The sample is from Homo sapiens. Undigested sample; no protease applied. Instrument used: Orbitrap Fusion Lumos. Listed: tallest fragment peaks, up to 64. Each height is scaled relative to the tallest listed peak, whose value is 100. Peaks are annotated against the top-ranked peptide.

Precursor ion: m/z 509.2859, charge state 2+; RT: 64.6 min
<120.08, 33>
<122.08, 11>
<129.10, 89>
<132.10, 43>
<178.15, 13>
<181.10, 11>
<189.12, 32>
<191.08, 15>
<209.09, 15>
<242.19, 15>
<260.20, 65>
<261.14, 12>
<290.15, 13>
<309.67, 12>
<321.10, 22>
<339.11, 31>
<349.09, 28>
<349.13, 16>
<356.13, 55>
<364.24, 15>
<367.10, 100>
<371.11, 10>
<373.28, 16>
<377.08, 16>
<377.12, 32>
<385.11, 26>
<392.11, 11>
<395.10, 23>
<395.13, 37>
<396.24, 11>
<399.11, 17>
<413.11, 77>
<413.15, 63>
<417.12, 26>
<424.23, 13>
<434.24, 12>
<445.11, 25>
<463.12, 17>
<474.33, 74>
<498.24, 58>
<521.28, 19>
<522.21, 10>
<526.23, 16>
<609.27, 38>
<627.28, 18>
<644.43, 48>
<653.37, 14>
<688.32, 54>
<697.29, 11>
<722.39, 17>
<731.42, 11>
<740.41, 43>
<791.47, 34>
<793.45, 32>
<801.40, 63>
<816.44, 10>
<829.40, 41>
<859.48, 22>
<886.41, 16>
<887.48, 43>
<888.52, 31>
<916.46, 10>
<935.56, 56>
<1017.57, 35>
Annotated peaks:
132.10	y1
260.20	y2
373.28	y3
474.33	y4
644.43	y6
791.47	y7
396.24	y7 2+
888.52	y8
242.19	y2-H2O
364.24	y7-CH4SO 2+
209.09	b2-H2O
356.13	b3-H2O
413.15	b4-H2O
526.23	b5-H2O
627.28	b6-H2O
First choice: EPM(ox)GITLKL
Match confidence: 99%
Calculated monoisotopic mass: 1016.5576 Da
Mass error: -0.4 ppm
Cleavages seen: 7 of 8
Protein: 55 kDa erythrocyte membrane protein (MPP1, Q00013)
Protein positions: 80-88
Organism: Homo sapiens
Order not fixed by the main ion series: G4-I5